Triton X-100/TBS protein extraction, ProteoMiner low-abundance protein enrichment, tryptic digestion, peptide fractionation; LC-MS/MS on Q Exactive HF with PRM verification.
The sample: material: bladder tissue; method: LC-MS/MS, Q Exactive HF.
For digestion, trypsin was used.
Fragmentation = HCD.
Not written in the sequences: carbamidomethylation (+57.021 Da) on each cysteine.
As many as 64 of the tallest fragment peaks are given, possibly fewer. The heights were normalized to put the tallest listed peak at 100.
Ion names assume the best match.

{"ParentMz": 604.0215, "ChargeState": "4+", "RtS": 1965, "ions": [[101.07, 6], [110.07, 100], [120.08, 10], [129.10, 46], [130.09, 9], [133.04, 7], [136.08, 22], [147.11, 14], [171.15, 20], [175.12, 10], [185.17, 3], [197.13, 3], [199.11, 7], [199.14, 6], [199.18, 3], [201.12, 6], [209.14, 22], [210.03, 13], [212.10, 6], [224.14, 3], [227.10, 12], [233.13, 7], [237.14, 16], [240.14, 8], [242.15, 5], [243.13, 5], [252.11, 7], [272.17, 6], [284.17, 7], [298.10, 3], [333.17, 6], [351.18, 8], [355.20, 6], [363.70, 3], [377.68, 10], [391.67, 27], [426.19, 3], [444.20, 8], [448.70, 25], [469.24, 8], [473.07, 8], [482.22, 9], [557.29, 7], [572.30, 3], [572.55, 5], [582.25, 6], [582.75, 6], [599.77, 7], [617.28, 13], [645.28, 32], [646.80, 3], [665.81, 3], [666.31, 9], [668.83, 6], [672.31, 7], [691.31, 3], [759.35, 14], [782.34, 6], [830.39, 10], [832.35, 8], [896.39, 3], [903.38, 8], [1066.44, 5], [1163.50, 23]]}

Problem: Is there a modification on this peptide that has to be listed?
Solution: The answer is no.

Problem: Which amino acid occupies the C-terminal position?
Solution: It is lysine (K).

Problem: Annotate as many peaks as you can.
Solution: 110.07 = imm(H); 129.10 = y1-H2O; 130.09 = y1-NH3; 133.04 = imm(C(cam)); 136.08 = imm(Y); 147.11 = y1; 199.11 = internal PE-CO; 209.14 = a2; 212.10 = internal NP; 227.10 = internal PE; 237.14 = b2; 252.11 = internal HN; 284.17 = y2; 298.10 = internal CH; 333.17 = b3-H2O; 351.18 = b3; 355.20 = internal PEK; 391.67 = b6++; 444.20 = y3; 448.70 = b7++; 469.24 = internal NPEK; 482.22 = b4; 557.29 = y4; 582.25 = y9++; 582.75 = y9++ 13C; 599.77 = precursor-NH3++++; 617.28 = b10-NH3++; 645.28 = b5; 665.81 = b11-NH3++; 672.31 = y5; 759.35 = y12++; 782.34 = b6; 832.35 = y6; 896.39 = b7; 903.38 = y7; 1066.44 = y8; 1163.50 = y9

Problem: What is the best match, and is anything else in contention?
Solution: HVNMYHNPEKPYACDICHK
Conf.: 99%
Lower-ranked matches: none

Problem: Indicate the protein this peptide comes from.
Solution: Zinc finger and BTB domain-containing protein 21 (ZBTB21, Q9ULJ3), residues 564 to 582.

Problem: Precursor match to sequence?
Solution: Computed m/z 604.0213, giving +0.3 ppm error.

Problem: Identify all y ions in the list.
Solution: y1, y2, y3, y4, y5, y6, y7, y8, y9 and y12.